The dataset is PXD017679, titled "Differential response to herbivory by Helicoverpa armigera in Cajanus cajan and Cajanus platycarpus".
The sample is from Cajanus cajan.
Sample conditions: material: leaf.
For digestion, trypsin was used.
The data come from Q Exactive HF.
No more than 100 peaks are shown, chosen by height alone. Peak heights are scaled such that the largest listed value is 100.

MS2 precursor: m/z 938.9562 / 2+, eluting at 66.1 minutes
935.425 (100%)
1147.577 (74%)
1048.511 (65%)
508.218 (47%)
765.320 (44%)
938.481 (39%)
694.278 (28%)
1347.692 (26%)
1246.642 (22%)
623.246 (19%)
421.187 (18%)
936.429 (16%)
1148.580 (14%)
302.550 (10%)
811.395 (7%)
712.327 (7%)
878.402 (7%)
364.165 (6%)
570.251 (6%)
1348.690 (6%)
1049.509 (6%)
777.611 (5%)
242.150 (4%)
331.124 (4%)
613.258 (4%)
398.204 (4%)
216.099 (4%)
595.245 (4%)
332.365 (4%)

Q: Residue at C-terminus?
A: Lysine, K.

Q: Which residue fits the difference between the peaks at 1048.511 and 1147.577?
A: Here the gap is 99.066, a match for valine (V) with its residue mass of 99.068.

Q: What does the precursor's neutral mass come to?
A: Neutral mass = 2 × (m/z − 1.00728) = 1875.898 Da.

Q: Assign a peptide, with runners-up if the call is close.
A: AAGDSQTVVIGLAADSGC[Carbamidomethyl]GK
Probability correct: 99%

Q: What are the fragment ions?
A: 935.425 y10, 1147.577 y12, 1048.511 y11, 508.218 y5, 765.320 y8, 694.278 y7, 1347.692 y14, 1246.642 y13, 623.246 y6, 421.187 y4, 936.429 y10 isotope, 1148.580 y12 isotope, 811.395 b9-H2O, 712.327 b8-H2O, 878.402 y9, 364.165 y3, 1348.690 y14 isotope, 1049.509 y11 isotope, 242.150 internal-GLA, 331.124 internal-DSQ, 613.258 b7-H2O, 216.099 internal-SQ

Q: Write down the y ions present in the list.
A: y3, y4, y5, y6, y7, y8, y9, y10, y11, y12, y13 and y14.

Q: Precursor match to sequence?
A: The m/z calculates to 938.9571, so the error is -1.0 ppm.

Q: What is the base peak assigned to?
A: What appears at m/z 935.425 is y10, namely the last 10 residues (GLAADSGCGK), charge 1+.